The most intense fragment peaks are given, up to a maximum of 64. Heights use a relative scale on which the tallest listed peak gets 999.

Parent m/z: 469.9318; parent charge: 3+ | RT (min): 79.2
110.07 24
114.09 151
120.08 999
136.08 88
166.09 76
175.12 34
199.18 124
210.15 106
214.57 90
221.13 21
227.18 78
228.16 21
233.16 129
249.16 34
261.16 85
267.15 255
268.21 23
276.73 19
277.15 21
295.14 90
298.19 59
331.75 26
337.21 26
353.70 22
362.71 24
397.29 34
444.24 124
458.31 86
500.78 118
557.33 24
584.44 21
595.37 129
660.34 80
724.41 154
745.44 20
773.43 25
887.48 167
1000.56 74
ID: FFILYEHGLLR (confidence 0.99)
PTMs: none; Neutral mass: 1406.774 Da
Annotated peaks:
110.07 24 immonium H
114.09 151 none
120.08 999 immonium F
136.08 88 immonium Y
166.09 76 none
175.12 34 y1
199.18 124 internal IL-CO
210.15 106 none
214.57 90 none
221.13 21 none
227.18 78 internal IL
228.16 21 none
233.16 129 internal FI-CO
249.16 34 internal LY-CO
261.16 85 internal FI
267.15 255 a2
268.21 23 none
276.73 19 none
277.15 21 internal LY
295.14 90 b2
298.19 59 y5^2+
331.75 26 none
337.21 26 none
353.70 22 y6-H2O^2+
362.71 24 y6^2+
397.29 34 none
444.24 124 y7^2+
458.31 86 y4
500.78 118 y8^2+
557.33 24 y9^2+
584.44 21 none
595.37 129 y5
660.34 80 none
724.41 154 y6
745.44 20 none
773.43 25 none
887.48 167 y7
1000.56 74 y8

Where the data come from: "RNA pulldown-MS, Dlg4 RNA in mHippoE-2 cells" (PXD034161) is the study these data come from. The sample comes from Mus musculus. Sample details: strain: mHippoE-2; material: hippocampal cell line lysate; extract: RNA pulldown, streptavidin-agarose, biotin elution. Enzymatic digestion was performed using trypsin. The data come from Q Exactive HF.